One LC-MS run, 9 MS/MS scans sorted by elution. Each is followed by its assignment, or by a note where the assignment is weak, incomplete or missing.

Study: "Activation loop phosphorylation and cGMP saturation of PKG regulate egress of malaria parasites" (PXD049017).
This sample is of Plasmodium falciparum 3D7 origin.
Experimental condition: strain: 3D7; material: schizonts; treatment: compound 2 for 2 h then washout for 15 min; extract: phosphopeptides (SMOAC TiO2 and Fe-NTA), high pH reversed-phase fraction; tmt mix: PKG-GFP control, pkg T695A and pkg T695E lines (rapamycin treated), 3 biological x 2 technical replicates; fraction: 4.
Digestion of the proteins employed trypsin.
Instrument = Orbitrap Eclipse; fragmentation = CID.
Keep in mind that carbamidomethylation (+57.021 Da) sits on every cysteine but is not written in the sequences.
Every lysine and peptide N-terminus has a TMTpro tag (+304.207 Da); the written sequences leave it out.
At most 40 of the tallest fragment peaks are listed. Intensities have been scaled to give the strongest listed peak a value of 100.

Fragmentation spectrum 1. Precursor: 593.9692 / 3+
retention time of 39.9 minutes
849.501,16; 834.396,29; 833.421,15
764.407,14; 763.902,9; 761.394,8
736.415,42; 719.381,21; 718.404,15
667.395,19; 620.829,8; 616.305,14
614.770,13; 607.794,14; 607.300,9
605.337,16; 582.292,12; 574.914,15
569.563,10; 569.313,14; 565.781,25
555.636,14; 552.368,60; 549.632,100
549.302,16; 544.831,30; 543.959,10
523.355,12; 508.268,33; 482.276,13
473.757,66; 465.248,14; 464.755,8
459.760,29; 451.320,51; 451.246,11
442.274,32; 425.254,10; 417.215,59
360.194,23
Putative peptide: unassigned

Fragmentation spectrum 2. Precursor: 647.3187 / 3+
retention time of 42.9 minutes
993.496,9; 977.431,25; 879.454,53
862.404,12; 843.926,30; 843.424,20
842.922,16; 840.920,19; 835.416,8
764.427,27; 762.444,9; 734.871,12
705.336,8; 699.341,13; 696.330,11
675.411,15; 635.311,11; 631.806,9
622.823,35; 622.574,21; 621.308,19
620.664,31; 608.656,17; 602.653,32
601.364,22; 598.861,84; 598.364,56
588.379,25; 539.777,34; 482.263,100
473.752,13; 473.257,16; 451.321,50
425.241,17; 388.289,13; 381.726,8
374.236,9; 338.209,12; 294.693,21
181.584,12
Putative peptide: S(ph)NIYN(deam)NSSSHK (fairly confident, 90%)
Modifications: phosphorylation on S1 and deamidation on N5
Protein's organism: Plasmodium falciparum
Peaks accounted for: 294.693 -> y2²⁺, 338.209 -> y3²⁺, 381.726 -> y4²⁺, 425.241 -> y5²⁺, 451.321 -> y1, 473.257 -> y6-H2O²⁺, 473.752 -> y6-NH3²⁺, 482.263 -> y6²⁺, 539.777 -> y7²⁺, 588.379 -> y2, 601.364 -> b3-H3PO4, 621.308 -> y8²⁺, 675.411 -> y3, 696.330 -> b10-H3PO4²⁺, 699.341 -> b3, 734.871 -> y10²⁺, 762.444 -> y4, 764.427 -> b4-H3PO4, 862.404 -> b4, 879.454 -> b5-H3PO4, 977.431 -> b5, 993.496 -> b6-H3PO4

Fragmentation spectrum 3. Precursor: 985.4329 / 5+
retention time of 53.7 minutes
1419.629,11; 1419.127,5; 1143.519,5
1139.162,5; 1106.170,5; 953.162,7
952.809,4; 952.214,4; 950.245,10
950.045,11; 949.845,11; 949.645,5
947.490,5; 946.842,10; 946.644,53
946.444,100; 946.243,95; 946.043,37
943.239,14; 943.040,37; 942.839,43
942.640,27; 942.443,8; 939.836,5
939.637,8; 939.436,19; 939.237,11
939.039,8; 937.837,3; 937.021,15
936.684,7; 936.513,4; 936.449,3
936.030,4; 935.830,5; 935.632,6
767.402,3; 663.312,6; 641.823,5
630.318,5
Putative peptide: unassigned

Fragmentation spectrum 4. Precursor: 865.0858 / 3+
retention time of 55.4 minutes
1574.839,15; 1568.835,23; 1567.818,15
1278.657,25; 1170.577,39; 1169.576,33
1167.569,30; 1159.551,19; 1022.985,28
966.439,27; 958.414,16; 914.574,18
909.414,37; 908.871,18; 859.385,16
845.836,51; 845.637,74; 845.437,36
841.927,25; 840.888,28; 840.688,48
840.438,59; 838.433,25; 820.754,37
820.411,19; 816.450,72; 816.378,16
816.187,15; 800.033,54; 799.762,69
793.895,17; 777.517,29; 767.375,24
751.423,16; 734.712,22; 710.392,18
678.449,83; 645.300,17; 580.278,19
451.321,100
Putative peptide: YNNEHNT(ph)EYEHVNIK with an M+1 precursor (leaning, 65%); or YNNEHNTEY(ph)EHVNIK with an M+1 precursor (doubtful, 10%); or another sequence or form (doubtful, 25%)
Peaks accounted for for the leading candidate: 451.321 -> y1, 580.278 -> b7-H3PO4²⁺, 678.449 -> y3, 777.517 -> y4, 859.385 -> b11-H3PO4²⁺, 914.574 -> y5, 1159.551 -> b7-H3PO4

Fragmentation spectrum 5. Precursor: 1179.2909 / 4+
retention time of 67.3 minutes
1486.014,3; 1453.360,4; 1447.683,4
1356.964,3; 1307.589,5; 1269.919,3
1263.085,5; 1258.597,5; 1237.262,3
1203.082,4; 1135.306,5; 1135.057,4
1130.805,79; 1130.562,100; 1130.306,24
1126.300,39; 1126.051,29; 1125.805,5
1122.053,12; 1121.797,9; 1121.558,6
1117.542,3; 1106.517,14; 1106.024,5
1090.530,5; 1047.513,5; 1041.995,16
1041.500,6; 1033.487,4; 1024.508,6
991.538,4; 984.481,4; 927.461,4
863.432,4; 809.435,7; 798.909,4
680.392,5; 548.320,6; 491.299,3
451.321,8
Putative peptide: EKNDQN(deam)EEEQNDEPT(ph)NKNSEEES(ph)IENDK with an M+1 precursor (tentative, 45%); or EKN(deam)DQNEEEQNDEPT(ph)NKNSEEES(ph)IENDK with an M+1 precursor (doubtful, 30%); or EKNDQ(deam)NEEEQNDEPT(ph)NKNSEEES(ph)IENDK with an M+1 precursor (doubtful, 10%); or another sequence or form (doubtful, 15%)
Protein's organism: Plasmodium falciparum
Peaks accounted for for the leading candidate: 451.321 -> y1, 548.320 -> b4²⁺, 680.392 -> y3, 798.909 -> b8²⁺, 809.435 -> y4, 863.432 -> b9²⁺, 927.461 -> b10²⁺, 984.481 -> b11²⁺, 991.538 -> y6-H3PO4, 1033.487 -> b12-NH3²⁺, 1041.995 -> b12²⁺, 1106.517 -> b13²⁺, 1125.805 -> y22³⁺, 1307.589 -> y16-NH3²⁺

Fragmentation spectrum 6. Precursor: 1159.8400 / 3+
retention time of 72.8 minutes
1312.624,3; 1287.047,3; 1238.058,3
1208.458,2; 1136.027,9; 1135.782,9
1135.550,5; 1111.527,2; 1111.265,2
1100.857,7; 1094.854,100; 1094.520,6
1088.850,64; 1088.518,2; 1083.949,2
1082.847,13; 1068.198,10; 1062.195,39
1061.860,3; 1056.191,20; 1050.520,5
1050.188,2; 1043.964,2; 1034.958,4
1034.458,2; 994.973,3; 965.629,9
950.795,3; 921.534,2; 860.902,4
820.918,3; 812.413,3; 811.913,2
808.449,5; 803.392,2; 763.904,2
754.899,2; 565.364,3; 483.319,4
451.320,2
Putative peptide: IKDS(ph)NDEDDS(ph)YDHSS(ph)INENK (tentative, 60%); or IKDS(ph)NDEDDS(ph)YDHS(ph)SINENK (doubtful, 15%); or IKDS(ph)NDEDDSY(ph)DHSS(ph)INENK (doubtful, 5%); or another sequence or form (doubtful, 20%)
Protein's organism: Plasmodium falciparum
Peaks accounted for for the leading candidate: 451.320 -> y1, 483.319 -> b3²⁺, 565.364 -> y2, 803.392 -> b8²⁺, 808.449 -> y4, 811.913 -> b9-H3PO4²⁺, 812.413 -> b9-H3PO4²⁺ M+1, 860.902 -> b9²⁺, 921.534 -> y5, 965.629 -> b3, 1034.458 -> b12-H3PO4²⁺, 1034.958 -> b12-H3PO4²⁺ M+1, 1312.624 -> y8

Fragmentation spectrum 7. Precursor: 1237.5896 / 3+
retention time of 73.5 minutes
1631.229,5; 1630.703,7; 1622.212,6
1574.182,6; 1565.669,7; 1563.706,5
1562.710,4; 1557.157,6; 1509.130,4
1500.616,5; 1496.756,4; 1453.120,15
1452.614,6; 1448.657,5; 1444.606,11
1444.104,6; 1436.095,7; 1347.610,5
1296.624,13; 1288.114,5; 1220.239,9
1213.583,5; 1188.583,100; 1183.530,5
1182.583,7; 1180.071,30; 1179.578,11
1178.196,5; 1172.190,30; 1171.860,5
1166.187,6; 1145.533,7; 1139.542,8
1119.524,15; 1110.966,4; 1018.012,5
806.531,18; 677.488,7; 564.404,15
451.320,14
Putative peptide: DNNENDINNTNNNNNNSNNNDNIEILK with an M+1 precursor (doubtful, 25%); or DNNENDINNTNNNNN(deam)NSNNNDNIEILK (doubtful, 10%); or DNNENDINNTNNNN(deam)NNSNNNDNIEILK (doubtful, 10%); or DNNENDINNTNNN(deam)NNNSNNNDNIEILK (doubtful, 10%); or another sequence or form (tentative, 45%)
Peaks accounted for for the leading candidate: 451.320 -> y1, 564.404 -> y2, 677.488 -> y3, 806.531 -> y4, 1119.524 -> b7, 1347.610 -> b9, 1448.657 -> b10, 1562.710 -> b11, 1563.706 -> b11 M+1

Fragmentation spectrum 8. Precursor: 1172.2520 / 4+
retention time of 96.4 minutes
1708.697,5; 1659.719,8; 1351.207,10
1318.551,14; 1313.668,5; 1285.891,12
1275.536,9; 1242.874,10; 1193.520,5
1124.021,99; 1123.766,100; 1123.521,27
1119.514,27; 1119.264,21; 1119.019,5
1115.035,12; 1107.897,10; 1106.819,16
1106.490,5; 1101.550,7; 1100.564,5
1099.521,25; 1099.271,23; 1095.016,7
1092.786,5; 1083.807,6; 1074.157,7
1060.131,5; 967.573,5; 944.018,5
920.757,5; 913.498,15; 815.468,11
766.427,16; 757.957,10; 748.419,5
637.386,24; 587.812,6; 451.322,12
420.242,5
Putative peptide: DKDKDDEQS(ph)EDS(ph)NYDECEAS(ph)PYFEGEK (tentative, 50%); or DKDKDDEQS(ph)EDSNY(ph)DECEAS(ph)PYFEGEK (doubtful, 20%); or DKDKDDEQS(ph)EDSNYDECEAS(ph)PY(ph)FEGEK (doubtful, 5%); or another sequence or form (doubtful, 25%)
Peaks accounted for for the leading candidate: 420.242 -> b1, 451.322 -> y1, 637.386 -> y3, 748.419 -> y4-H2O, 757.957 -> b5²⁺, 766.427 -> y4, 815.468 -> b6²⁺, 913.498 -> y5, 944.018 -> b8²⁺, 967.573 -> b3, 1100.564 -> b11-H3PO4²⁺, 1313.668 -> y9-H3PO4

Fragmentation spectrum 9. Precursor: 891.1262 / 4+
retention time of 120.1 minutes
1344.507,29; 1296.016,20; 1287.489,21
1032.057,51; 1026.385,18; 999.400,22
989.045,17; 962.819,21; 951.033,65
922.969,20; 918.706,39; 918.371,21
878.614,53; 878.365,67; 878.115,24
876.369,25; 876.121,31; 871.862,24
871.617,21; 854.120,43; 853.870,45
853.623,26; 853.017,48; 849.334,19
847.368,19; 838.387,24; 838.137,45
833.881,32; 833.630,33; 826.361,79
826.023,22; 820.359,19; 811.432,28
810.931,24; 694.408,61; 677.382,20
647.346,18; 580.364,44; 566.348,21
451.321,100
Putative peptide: FLEY(ph)NFS(ph)VT(ph)IM(ox)DYS(ph)CFPINEK (doubtful, 20%); or FLEY(ph)NFS(ph)VTIM(ox)DY(ph)S(ph)CFPINEK (doubtful, 10%); or another sequence or form (leaning, 70%)
Peaks accounted for for the leading candidate: 451.321 -> y1, 580.364 -> y2, 677.382 -> y3-NH3, 694.408 -> b3, 820.359 -> y10-NH3²⁺